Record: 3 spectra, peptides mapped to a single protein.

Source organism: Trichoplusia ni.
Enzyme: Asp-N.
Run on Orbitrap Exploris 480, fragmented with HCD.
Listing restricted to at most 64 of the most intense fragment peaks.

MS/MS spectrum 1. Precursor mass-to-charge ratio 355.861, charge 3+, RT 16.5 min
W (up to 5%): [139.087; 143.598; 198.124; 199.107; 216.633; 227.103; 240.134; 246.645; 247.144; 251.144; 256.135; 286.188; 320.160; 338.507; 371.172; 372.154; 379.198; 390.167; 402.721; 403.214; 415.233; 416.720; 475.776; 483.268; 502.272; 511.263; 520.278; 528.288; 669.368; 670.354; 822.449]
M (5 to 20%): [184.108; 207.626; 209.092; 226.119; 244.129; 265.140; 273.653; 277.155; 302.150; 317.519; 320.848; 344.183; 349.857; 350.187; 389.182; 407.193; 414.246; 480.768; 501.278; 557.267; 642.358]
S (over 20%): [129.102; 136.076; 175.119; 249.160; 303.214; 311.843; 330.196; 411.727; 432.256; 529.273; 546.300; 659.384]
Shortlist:
  DKYLNEKR: very strong
Assignments: 175.12 -> y1, 303.21 -> y2, 432.26 -> y3, 216.63 -> y3++, 546.30 -> y4, 273.65 -> y4++, 659.38 -> y5, 330.20 -> y5++, 822.45 -> y6, 411.73 -> y6++, 475.78 -> y7++, 317.52 -> y7+++, 244.13 -> b2, 407.19 -> b3, 520.28 -> b4, 286.19 -> y2-NH3, 143.60 -> y2-NH3++, 414.25 -> y3-H2O, 415.23 -> y3-NH3, 207.63 -> y3-H2O++, 528.29 -> y4-H2O, 529.27 -> y4-NH3, 265.14 -> y4-NH3++, 642.36 -> y5-NH3, 402.72 -> y6-H2O++, 403.21 -> y6-NH3++, 226.12 -> b2-H2O, 227.10 -> b2-NH3, 389.18 -> b3-H2O, 390.17 -> b3-NH3, 502.27 -> b4-H2O, 379.20 -> a3, 349.86 -> prec-H2O+++, 350.19 -> prec-NH3+++, 249.16 -> internal-YL-CO, 277.16 -> internal-YL, 136.08 -> immonium Y

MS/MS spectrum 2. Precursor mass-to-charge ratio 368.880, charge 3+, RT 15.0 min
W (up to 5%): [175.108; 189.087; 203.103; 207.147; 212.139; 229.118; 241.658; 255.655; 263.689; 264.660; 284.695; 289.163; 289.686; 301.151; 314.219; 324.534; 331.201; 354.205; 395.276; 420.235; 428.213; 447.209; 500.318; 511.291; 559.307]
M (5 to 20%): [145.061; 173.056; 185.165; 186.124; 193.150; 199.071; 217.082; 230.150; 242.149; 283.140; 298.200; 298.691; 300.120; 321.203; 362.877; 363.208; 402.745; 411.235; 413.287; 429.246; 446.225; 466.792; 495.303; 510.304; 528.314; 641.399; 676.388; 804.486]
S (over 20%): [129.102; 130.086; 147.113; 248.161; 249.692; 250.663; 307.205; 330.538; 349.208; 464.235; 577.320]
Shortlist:
  DGKKVIDTTK: very strong
Assignments: 147.11 -> y1, 248.16 -> y2, 349.21 -> y3, 175.11 -> y3++, 464.24 -> y4, 577.32 -> y5, 289.16 -> y5++, 676.39 -> y6, 804.49 -> y7, 402.75 -> y7++, 466.79 -> y8++, 495.30 -> y9++, 330.54 -> y9+++, 173.06 -> b2, 301.15 -> b3, 429.25 -> b4, 528.31 -> b5, 264.66 -> b5++, 641.40 -> b6, 321.20 -> b6++, 129.10 -> y1-H2O, 130.09 -> y1-NH3, 230.15 -> y2-H2O, 331.20 -> y3-H2O, 446.23 -> y4-H2O, 447.21 -> y4-NH3, 559.31 -> y5-H2O, 283.14 -> b3-H2O, 411.24 -> b4-H2O, 510.30 -> b5-H2O, 511.29 -> b5-NH3, 255.66 -> b5-H2O++, 420.24 -> b8-H2O++, 145.06 -> a2, 500.32 -> a5, 362.88 -> prec-H2O+++, 363.21 -> prec-NH3+++, 186.12 -> internal-GK, 189.09 -> internal-DT-CO, 199.07 -> internal-DT-H2O, 203.10 -> internal-TT, 217.08 -> internal-DT, 229.12 -> internal-ID, 314.22 -> internal-GKK, 413.29 -> internal-GKKV

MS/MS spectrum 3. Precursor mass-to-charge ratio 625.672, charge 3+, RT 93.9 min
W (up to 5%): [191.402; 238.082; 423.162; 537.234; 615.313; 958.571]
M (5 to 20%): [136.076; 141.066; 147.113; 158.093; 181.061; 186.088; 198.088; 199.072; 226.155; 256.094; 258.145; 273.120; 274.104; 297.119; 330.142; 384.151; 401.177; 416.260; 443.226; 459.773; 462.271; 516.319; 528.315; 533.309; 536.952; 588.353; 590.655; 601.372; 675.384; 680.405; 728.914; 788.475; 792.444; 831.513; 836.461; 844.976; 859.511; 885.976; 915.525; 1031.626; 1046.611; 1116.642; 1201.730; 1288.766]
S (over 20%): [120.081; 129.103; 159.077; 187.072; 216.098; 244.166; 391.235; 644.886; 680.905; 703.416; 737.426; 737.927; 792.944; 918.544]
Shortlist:
  DASQNASGLLSKGLAAFPK: very strong
Assignments: 147.11 -> y1, 244.17 -> y2, 391.24 -> y3, 462.27 -> y4, 533.31 -> y5, 703.42 -> y7, 831.51 -> y8, 416.26 -> y8++, 918.54 -> y9, 459.77 -> y9++, 1031.63 -> y10, 516.32 -> y10++, 1201.73 -> y12, 601.37 -> y12++, 1288.77 -> y13, 644.89 -> y13++, 680.41 -> y14++, 737.43 -> y15++, 844.98 -> y17++, 187.07 -> b2, 274.10 -> b3, 615.31 -> b13++, 129.10 -> y1-H2O, 226.16 -> y2-H2O, 728.91 -> y15-NH3++, 792.44 -> y16-H2O++, 792.94 -> y16-NH3++, 836.46 -> y17-NH3++, 256.09 -> b3-H2O, 384.15 -> b4-H2O, 159.08 -> a2, 158.09 -> internal-NA-CO, 186.09 -> internal-NA, 198.09 -> internal-SQ-H2O, 216.10 -> internal-SQ, 258.15 -> internal-SGL, 273.12 -> internal-NAS, 330.14 -> internal-SQN, 401.18 -> internal-ASQN, 120.08 -> immonium F, 680.91 -> y14++ iso1, 737.93 -> y15++ iso1

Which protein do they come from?
Perilipin-4-like isoform X1 (LOC113502218, A0A7E5WFK9).

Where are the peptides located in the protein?
DGKKVIDTTK (102-111), DKYLNEKR (1077-1084), DASQNASGLLSKGLAAFPK (1097-1115).

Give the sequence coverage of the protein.
The peptides include 37 of the 1115 residues of the protein (3%).